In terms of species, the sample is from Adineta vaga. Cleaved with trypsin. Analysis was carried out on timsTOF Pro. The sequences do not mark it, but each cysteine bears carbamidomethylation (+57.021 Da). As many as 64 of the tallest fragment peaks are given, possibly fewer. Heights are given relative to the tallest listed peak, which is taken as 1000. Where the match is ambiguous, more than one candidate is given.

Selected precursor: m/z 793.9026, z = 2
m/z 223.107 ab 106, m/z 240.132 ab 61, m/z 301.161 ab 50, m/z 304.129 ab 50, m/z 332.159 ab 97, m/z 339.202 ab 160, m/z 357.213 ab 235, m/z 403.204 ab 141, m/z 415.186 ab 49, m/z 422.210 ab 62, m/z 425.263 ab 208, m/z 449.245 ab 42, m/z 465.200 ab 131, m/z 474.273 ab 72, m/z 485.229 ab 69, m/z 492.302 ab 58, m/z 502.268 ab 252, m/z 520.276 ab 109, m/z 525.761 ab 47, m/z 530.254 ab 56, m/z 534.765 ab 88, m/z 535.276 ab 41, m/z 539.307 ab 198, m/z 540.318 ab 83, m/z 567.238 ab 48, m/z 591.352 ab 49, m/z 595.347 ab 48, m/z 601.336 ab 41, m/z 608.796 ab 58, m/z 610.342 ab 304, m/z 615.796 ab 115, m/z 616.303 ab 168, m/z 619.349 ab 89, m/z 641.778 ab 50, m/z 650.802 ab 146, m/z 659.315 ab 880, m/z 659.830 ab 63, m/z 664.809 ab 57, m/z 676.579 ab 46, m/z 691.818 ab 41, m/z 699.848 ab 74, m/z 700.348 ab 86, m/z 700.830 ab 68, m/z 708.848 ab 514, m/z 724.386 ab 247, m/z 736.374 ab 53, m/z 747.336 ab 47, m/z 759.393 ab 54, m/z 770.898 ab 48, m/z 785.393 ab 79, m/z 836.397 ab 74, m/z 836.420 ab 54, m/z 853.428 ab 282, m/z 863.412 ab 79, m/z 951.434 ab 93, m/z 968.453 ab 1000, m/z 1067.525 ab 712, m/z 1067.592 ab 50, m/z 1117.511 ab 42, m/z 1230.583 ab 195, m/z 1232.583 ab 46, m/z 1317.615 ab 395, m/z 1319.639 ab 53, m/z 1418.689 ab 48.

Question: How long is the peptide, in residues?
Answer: 14 residues long.

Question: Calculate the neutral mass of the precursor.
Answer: 1585.791 Da [(m/z − 1.00728) × 2].

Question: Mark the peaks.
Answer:
- 968.453: y8
- 659.315: y11^2
- 1067.525: y9
- 708.848: y12^2
- 1317.615: y11
- 610.342: y5
- 853.428: y7
- 502.268: b5-H2O
- 724.386: y6
- 357.213: b4
- 425.263: y3
- 539.307: y4
- 1230.583: y10
- 616.303: y10^2 M+1
- 339.202: b4-H2O
- 650.802: y11-NH3^2
- 465.200: internal-SYVD
- 615.796: y10^2
- 520.276: b5
- 951.434: y8-NH3
- 619.349: b6
- 700.348: y12-H2O^2 M+1
- 785.393: precursor-NH3^2
- 863.412: b8
- 836.397: y7-NH3
- 699.848: y12-H2O^2
- 591.352: a6
- 601.336: b6-H2O

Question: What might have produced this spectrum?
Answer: AVVSYVDENANHIR
Confidence: very high, 99%

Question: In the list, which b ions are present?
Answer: b4, b5, b6 and b8.

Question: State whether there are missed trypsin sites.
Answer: No missed sites.

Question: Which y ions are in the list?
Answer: y3, y4, y5, y6, y7, y8, y9, y10, y11 and y12.